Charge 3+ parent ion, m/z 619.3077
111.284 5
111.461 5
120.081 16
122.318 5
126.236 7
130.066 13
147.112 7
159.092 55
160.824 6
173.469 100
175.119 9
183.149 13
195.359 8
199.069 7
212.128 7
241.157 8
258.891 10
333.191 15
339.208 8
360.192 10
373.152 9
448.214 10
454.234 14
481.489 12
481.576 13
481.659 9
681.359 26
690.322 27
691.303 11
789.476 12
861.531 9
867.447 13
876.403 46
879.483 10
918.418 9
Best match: PIQDVQWLWNQDASR - 99%
Mods: none | Monoisotopic mass: 1854.9013 Da | Precursor mass error: -0.0 ppm | Backbone bonds with an ion: 9 of 14 | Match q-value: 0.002 | From protein: WD repeat-containing protein 11 (WDR11, Q9BZH6) | Residues: 115-129 | Stretches of unproven order: P1-Q3, V5-Q6, N10-Q11, A13-S14
Assigned peaks:
- 159.09: imm W
- 175.12: y1
- 183.15: a2
- 333.19: y3
- 339.21: b3
- 448.21: y4
- 454.23: b4
- 681.36: b6
- 690.32: y6
- 867.45: b7
- 876.40: y7

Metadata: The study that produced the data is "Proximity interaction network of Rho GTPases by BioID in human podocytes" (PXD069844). The material is from Homo sapiens. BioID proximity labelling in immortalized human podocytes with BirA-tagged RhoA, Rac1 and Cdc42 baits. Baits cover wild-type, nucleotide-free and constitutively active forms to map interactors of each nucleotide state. Peptides were produced with trypsin as the protease. Which instrument? Orbitrap Fusion.